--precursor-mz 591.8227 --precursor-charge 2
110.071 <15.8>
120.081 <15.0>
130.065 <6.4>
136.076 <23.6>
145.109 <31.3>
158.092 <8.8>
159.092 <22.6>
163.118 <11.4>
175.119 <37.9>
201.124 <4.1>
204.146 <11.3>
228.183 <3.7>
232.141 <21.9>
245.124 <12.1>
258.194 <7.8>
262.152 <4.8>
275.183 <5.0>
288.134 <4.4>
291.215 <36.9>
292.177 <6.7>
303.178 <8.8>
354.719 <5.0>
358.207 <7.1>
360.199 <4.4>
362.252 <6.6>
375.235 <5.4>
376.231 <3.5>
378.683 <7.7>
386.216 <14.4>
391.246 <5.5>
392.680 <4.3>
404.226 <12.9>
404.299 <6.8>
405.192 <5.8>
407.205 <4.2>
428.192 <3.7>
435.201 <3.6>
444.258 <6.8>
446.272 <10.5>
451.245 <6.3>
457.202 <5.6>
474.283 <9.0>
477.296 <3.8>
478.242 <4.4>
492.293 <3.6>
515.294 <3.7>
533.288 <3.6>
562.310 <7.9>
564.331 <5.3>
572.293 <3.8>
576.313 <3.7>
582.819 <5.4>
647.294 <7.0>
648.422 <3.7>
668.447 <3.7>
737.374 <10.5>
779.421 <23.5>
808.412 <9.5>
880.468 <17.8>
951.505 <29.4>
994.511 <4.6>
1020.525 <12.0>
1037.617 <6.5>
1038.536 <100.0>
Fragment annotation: 175.119 (y(1)), 262.152 (y(2)), 375.235 (y(3)), 446.272 (y(4)), 779.421 (y(6)), 880.468 (y(7)), 951.505 (y(8)), 232.141 (b(1)), 303.178 (b(2)), 404.226 (b(3)), 737.374 (b(5)), 808.412 (b(6)), 158.092 (y(1)-NH3), 245.124 (y(2)-NH3), 358.207 (y(3)-NH3), 576.313 (y(5)-NH3), 386.216 (b(3)-H2O), 572.293 (b(4)-H2O), 204.146 (a(1)), 275.183 (a(2)), 376.231 (a(3)), 582.819 (prec-H2O++), 201.124 (int LS), 288.134 (int TW), 405.192 (int WFA), 435.201 (int TWF), 120.081 (imm. F), 159.092 (imm. W), 145.109 (intact tag)
Sequence: [iTRAQ4plex]-SATWFALSR, probability 0.99
Mods: an iTRAQ 4-plex tag on the N-terminus | Monoisotopic mass: 1181.6315 Da | Error: -0.5 ppm | Explained intensity: 50% | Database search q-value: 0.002 | From protein: Sodium/potassium-transporting ATPase subunit alpha-1 (Atp1a1, Q8VDN2) | Protein positions: 415-423 | Species: Mus musculus | Precursor neutral mass: 1181.631 Da | Termini: one end was not made by the enzyme

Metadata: The biological material was derived from Mus musculus. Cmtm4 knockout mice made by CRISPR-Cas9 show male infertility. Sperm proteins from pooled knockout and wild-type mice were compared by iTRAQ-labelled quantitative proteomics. Recorded for this sample: material: sperm; itraq mix: Cmtm4 knockout and wild type. The enzyme used for digestion was trypsin. MS instrument: Q Exactive.